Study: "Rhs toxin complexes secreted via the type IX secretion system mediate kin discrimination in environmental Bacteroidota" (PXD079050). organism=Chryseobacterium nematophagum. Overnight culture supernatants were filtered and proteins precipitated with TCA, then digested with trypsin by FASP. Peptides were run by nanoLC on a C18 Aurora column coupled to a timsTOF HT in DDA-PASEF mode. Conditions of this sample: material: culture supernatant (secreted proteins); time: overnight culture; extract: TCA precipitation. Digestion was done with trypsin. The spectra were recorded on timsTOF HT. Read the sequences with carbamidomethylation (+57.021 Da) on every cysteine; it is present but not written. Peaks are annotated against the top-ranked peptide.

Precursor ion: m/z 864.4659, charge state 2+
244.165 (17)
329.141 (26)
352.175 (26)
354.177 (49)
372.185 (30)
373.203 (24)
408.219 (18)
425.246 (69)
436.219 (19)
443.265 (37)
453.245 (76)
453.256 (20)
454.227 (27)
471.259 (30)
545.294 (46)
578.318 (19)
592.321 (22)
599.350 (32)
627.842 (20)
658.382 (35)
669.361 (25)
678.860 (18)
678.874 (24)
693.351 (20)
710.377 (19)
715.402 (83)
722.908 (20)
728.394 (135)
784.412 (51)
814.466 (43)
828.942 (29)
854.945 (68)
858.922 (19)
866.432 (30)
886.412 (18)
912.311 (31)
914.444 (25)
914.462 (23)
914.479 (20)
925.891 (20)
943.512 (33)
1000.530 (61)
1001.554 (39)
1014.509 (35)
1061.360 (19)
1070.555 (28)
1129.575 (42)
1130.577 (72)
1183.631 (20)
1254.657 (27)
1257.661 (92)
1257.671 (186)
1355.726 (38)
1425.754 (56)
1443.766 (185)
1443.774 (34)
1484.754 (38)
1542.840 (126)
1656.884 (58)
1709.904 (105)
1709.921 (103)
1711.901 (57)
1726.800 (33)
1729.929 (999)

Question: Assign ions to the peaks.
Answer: 244.17: y2, 354.18: b4-H2O, 372.19: b4, 373.20: y3, 443.27: a5, 453.25: b5-H2O, 454.23: b5-NH3, 471.26: b5, 545.29: y5, 592.32: b12^2+, 599.35: b6, 627.84: b13^2+, 658.38: y6, 669.36: b14-H2O^2+, 678.87: y13^2+, 710.38: b7-H2O, 715.40: y7, 728.39: b7, 814.47: y8, 828.94: y16^2+, 914.46: b9, 943.51: y9, 1000.53: y10, 1070.56: b11, 1129.58: y11, 1183.63: b12, 1254.66: b13, 1257.67: y12, 1355.73: b14, 1425.75: y14-H2O, 1443.77: y14, 1484.75: b15, 1542.84: y15, 1656.88: y16

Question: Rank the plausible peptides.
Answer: ANVSVKEGEVGIATEPK
Confidence: near certain, 99%
Other possibilities: nothing close

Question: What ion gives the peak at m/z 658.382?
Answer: At m/z 658.382 the ion is y6, which denotes the last 6 residues (IATEPK), charge 1+.

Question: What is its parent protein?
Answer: YceI family protein (D1632_15250, A0A3M7L848), residues 167 to 183.

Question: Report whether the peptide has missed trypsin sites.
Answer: Total missed: 1 (after K6).